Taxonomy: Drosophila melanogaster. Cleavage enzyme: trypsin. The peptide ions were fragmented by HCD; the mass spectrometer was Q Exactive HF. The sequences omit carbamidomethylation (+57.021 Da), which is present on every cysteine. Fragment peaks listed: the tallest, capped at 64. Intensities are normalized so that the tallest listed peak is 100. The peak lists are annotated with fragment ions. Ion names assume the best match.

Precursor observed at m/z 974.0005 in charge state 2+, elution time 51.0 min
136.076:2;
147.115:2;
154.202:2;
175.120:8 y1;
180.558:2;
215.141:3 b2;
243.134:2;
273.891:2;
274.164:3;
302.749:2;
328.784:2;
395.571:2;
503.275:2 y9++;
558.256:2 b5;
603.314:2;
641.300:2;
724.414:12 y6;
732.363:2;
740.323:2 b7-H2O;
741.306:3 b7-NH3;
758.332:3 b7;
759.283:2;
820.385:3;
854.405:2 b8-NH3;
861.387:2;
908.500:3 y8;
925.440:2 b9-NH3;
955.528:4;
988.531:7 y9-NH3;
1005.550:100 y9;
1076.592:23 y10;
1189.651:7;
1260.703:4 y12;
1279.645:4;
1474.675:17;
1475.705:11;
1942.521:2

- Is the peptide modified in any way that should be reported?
  No modification to report.

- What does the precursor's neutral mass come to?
  Take the m/z, subtract 1.00728, multiply what remains by 2, and you get 1945.986 Da.

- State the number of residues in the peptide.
  18 amino acid residues.

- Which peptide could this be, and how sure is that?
  ITNDNEALAPPSPPQNLR
Match probability: 99%